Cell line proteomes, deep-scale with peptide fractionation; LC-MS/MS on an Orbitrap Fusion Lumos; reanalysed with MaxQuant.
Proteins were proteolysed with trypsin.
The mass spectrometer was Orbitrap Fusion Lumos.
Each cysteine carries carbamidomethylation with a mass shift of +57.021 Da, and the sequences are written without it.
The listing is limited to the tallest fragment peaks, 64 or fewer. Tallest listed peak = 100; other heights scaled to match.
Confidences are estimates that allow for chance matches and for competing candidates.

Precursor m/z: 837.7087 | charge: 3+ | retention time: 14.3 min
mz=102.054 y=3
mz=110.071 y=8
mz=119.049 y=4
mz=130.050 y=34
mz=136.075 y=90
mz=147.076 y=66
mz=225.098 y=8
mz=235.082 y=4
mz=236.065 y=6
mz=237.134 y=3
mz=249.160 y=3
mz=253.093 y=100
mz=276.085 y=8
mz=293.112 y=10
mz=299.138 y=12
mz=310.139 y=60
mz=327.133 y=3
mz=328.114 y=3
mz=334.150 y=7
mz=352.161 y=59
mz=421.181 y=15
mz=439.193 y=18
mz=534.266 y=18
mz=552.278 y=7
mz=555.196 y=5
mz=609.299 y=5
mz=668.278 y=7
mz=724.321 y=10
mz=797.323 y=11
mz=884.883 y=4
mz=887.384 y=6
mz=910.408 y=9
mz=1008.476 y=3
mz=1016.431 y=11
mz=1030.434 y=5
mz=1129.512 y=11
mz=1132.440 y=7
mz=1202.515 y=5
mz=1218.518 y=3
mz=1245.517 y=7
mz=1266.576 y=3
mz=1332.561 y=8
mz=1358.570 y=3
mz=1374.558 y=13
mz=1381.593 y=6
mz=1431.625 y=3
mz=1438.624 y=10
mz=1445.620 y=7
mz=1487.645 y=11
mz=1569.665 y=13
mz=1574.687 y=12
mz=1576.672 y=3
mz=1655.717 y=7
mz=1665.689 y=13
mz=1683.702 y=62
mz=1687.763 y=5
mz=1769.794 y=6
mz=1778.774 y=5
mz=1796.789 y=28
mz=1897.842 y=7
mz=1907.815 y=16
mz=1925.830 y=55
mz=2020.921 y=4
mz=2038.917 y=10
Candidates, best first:
1) DHVSLGDYEIHDGMNLELYYQ [99%]
PTMs: none
Elemental formula: C111H159N27O38S
Theoretical neutral mass: 2510.1060 Da
Precursor mass error: -0.7 ppm
Share of listed intensity explained: 84%
Backbone bonds with an ion: 19 of 20
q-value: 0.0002
Observed mass: 2510.104 Da
Residues whose order the peaks leave open: D1-H2
Interpreted peaks: 147.076 y1+ | 310.139 y2+ | 253.093 b2+ | 352.161 b3+ | 439.193 b4+ | 552.278 b5+ | 609.299 b6+ | 724.321 b7+ | 887.384 b8+ | 1016.431 b9+ | 1129.512 b10+ | 1266.576 b11+ | 1381.593 b12+ | 1438.624 b13+ | 1569.665 b14+ | 1683.702 b15+ | 1796.789 b16+ | 1925.830 b17+ | 2038.917 b18+ | 130.050 y1-NH3+ | 293.112 y2-NH3+ | 1769.794 y14-H2O+ | 235.082 b2-H2O+ | 334.150 b3-H2O+ | 421.181 b4-H2O+ | 534.266 b5-H2O+ | 1665.689 b15-H2O+ | 1778.774 b16-H2O+ | 1907.815 b17-H2O+ | 225.098 a2+ | 1655.717 a15+ | 1897.842 a17+ | 237.134 internal HV | 299.138 internal YY-CO | 327.133 internal YY | 102.054 imm. E | 110.071 imm. H | 136.075 imm. Y